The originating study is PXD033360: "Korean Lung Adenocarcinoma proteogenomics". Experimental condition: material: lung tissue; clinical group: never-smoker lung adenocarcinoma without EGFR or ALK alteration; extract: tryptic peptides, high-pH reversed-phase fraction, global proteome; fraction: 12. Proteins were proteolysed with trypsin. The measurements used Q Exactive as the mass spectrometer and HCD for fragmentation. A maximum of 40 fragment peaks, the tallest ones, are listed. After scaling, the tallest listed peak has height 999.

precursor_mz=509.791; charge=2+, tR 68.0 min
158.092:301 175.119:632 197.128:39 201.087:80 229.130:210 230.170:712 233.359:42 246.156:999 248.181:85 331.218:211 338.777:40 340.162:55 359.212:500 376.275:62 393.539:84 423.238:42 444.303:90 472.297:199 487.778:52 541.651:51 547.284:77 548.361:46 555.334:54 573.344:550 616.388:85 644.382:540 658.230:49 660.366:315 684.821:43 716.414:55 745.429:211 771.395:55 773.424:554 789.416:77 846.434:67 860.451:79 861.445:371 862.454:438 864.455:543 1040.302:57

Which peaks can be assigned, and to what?
175.119 [y1], 246.156 [y2], 547.284 [y5], 660.366 [y6], 359.212 [b1], 472.297 [b2], 573.344 [b3], 644.382 [b4], 773.424 [b5], 158.092 [y1-NH3], 229.130 [y2-NH3], 555.334 [b3-H2O], 331.218 [a1], 444.303 [a2], 616.388 [a4], 745.429 [a5], 201.087 [AE internal], 230.170 [cleaved tag]

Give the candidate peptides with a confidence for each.
[+229.1629]-ELTAEAR
Estimated confidence: secure
Could also be: none close

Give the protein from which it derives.
LIM and senescent cell antigen-like-containing domain protein 2 (LIMS2, Q7Z4I7), residues 172 to 178.

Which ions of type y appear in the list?
y1, y2, y5 and y6.